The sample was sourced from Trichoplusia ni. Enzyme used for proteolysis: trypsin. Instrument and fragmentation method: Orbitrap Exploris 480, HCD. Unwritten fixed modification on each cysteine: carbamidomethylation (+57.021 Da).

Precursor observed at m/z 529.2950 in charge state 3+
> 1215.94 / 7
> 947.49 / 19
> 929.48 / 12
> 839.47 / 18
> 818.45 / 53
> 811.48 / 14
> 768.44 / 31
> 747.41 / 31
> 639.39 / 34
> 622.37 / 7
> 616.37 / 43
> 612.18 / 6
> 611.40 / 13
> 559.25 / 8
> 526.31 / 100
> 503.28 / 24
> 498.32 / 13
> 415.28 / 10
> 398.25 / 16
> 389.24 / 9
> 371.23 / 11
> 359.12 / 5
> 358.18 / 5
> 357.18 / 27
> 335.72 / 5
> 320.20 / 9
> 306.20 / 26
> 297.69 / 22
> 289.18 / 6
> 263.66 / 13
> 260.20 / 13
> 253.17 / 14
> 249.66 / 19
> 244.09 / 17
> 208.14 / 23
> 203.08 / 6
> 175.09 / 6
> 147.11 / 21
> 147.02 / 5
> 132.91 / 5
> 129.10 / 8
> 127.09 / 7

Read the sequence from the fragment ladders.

The precursor ion at m/z 529.2950 carries charge 3+, so its neutral mass is 1584.863 Da.

y-ion series, C-terminus onward, starting at 19.018 (water plus a proton):
y1 147.11: +128.09 = K
y2 260.20: +113.09 = L/I
y3 389.24: +129.04 = E
y4 503.28: +114.04 = N
y5 616.37: +113.09 = L/I
y6 747.41: +131.04 = M
y7 818.45: +71.04 = A
y8 947.49: +129.04 = E
Difference between MH+ and the last y ion: 638.38 = a gap (residues unknown)

The b ions, taken from the N-terminus, build up from a proton (1.007):
b 398.25: +397.24 = a gap (residues unknown)
b 526.31: +128.06 = Q
b 639.39: +113.08 = L/I
b 768.44: +129.05 = E
b 839.47: +71.03 = A

So far the sequence reads <397.24>QLEAMLNELK, with masses in place of the unread parts. L = Leu or Ile.

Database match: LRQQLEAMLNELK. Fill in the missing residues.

The gap of 397.24 is LRQ, calculated 397.244.
Total: 1584.866 Da calculated, 1584.863 Da from the precursor.

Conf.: near certain, 99%
Fragment annotation: 127.09 b2-NH3^2, 129.10 y1-H2O, 147.11 y1, 175.09 internal AM-CO, 203.08 internal AM, 244.09 internal NE, 253.17 b2-NH3, 260.20 y2, 263.66 b4^2, 320.20 b5^2, 357.18 internal LNE, 371.23 y3-H2O, 389.24 y3, 398.25 b3, 498.32 a4, 503.28 y4, 526.31 b4, 611.40 a5, 616.37 y5, 622.37 b5-NH3, 639.39 b5, 747.41 y6, 768.44 b6, 811.48 a7, 818.45 y7, 839.47 b7, 929.48 y8-H2O, 947.49 y8